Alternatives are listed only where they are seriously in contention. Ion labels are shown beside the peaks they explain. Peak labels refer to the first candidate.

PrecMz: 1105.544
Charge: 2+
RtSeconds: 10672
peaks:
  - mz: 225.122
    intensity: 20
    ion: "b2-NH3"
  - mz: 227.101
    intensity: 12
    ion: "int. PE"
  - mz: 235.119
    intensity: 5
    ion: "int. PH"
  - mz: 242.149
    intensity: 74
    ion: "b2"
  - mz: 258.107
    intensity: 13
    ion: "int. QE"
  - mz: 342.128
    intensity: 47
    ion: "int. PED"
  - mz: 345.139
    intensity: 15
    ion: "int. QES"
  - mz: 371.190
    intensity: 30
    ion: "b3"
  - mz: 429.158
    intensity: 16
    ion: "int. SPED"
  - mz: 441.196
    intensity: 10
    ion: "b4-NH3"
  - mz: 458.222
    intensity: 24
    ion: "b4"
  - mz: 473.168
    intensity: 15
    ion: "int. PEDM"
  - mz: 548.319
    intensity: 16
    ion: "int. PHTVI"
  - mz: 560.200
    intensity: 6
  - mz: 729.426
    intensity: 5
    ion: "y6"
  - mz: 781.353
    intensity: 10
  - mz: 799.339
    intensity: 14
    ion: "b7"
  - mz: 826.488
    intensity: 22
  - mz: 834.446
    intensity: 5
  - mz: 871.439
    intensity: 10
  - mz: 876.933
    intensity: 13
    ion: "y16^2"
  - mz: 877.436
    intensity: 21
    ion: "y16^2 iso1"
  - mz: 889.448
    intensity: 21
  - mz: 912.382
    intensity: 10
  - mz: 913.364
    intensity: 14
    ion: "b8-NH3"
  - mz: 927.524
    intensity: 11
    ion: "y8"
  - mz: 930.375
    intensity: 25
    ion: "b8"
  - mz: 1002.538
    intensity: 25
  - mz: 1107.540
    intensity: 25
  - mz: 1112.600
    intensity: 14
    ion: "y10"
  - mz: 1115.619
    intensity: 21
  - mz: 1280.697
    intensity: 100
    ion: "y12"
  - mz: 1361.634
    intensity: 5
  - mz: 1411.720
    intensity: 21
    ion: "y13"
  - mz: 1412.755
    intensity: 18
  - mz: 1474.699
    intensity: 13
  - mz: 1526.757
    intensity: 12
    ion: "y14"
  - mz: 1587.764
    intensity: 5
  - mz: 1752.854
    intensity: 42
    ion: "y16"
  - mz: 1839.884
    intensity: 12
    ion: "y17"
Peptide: LQESPEDMPAGQTPHTVILF
Match confidence: 0.99
Molecular formula: C98H152N24O32S
Calculated mass: 2209.0725 Da
Matched intensity: 75%
Species: Homo sapiens

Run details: The sample comes from Homo sapiens. Ion dissociation was performed by HCD.